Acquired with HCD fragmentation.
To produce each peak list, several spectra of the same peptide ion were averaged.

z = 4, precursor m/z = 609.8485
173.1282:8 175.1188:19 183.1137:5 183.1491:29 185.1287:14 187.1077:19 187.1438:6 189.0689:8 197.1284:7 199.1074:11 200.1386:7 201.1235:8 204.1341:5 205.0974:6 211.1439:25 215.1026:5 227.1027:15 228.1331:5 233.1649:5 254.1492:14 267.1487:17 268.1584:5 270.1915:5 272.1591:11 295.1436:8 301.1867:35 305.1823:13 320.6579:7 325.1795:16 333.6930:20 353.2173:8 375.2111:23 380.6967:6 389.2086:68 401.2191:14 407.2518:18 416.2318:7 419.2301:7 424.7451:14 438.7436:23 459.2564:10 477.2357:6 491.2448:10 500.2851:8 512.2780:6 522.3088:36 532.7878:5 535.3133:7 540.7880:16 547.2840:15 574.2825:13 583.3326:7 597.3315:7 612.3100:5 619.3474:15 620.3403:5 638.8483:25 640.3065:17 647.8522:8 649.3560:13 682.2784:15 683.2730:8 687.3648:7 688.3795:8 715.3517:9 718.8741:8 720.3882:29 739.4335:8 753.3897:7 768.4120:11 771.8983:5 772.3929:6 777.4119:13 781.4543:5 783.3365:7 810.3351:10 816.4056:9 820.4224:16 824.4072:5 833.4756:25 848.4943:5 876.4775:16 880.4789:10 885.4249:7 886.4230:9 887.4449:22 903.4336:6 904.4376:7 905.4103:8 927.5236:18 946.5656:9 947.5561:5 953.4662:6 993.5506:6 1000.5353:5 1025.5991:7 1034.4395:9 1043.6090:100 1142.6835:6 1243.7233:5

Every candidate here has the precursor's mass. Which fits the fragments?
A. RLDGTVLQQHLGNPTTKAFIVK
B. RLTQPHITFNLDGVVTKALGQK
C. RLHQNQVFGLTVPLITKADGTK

C, namely RLHQNQVFGLTVPLITKADGTK.

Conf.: 0.99
Peak assignments: 305.1823 -> y3, 491.2448 -> y5, 619.3474 -> y6, 720.3882 -> y7, 833.4756 -> y8, 946.5656 -> y9, 1043.6090 -> y10, 522.3088 -> y10^2+, 1142.6835 -> y11, 1243.7233 -> y12, 270.1915 -> b2, 407.2518 -> b3, 535.3133 -> b4, 268.1584 -> b4^2+, 649.3560 -> b5, 325.1795 -> b5^2+, 777.4119 -> b6, 389.2086 -> b6^2+, 876.4775 -> b7, 438.7436 -> b7^2+, 512.2780 -> b8^2+, 540.7880 -> b9^2+, 597.3315 -> b10^2+, 647.8522 -> b11^2+, 1025.5991 -> y10-H2O, 380.6967 -> b6-NH3^2+, 638.8483 -> b11-H2O^2+, 688.3795 -> b12-H2O^2+, 848.4943 -> a7, 173.1282 -> internal-TV-CO, 183.1137 -> internal-TV-H2O, 183.1491 -> internal-PL-CO, 197.1284 -> internal-VP, 200.1386 -> internal-KA, 201.1235 -> internal-TV, 205.0974 -> internal-FG, 211.1439 -> internal-PL, 228.1331 -> internal-QV, 254.1492 -> internal-GLT-H2O, 272.1591 -> internal-GLT, 301.1867 -> internal-TKA, 419.2301 -> internal-FGLT, 620.3403 -> y6 isotope, 947.5561 -> y9 isotope